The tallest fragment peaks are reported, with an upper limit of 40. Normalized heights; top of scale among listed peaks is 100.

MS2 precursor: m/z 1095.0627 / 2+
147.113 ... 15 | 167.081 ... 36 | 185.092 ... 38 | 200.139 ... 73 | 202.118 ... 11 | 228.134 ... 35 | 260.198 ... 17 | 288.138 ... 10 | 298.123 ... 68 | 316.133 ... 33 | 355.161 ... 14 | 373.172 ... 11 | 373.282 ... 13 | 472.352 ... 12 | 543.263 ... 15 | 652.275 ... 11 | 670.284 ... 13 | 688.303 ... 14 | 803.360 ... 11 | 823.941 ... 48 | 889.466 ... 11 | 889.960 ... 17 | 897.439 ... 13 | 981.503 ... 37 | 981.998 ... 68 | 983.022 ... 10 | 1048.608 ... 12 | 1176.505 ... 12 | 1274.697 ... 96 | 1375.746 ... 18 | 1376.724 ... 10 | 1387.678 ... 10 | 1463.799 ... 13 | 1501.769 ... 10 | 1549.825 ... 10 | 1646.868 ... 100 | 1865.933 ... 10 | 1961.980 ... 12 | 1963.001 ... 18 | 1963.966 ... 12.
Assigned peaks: 147.113 is y1 +K, 260.198 is y2 +I, 373.282 is y3 +L, 472.352 is y4 +V, 1048.608 is y9, 1274.697 is y11 +PE, 1375.746 is y12 +T, 1549.825 is y14 +SS, 1646.868 is y15 +P, 823.941 is y15++, 889.466 is y16++ +M, 1961.980 is y18 +PS, 981.503 is y18++, 228.134 is b2 +NI, 543.263 is b5 +PSM, 200.139 is a2, 167.081 is internal-PS-H2O, 185.092 is internal-PS, 298.123 is internal-PSM-H2O, 316.133 is internal-PSM, 373.172 is internal-PSST, 889.960 is y16++ M+1, 981.998 is y18++ M+1
Top candidate: NIPSMPSSTPEGQLYDVLIK - confident
PTMs: none | Molecular formula: C97H157N23O32S | Precursor mass error: +1.0 ppm | Share of listed intensity explained: 80% | Bond coverage: 11 of 19 | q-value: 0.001 | Organism: Homo sapiens | Neutral mass: 2188.111 Da | Termini: one end was not made by the enzyme | Order not shown by the fragments: N1-I2, P3-S4, P10-E11, G12-D16

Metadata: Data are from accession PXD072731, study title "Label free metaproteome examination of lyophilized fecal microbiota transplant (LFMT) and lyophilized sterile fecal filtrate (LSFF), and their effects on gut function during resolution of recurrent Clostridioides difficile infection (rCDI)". The biological material was derived from Homo sapiens. Enzymatic digestion was performed using trypsin. Note that the data were acquired on Orbitrap Exploris 480 with HCD fragmentation.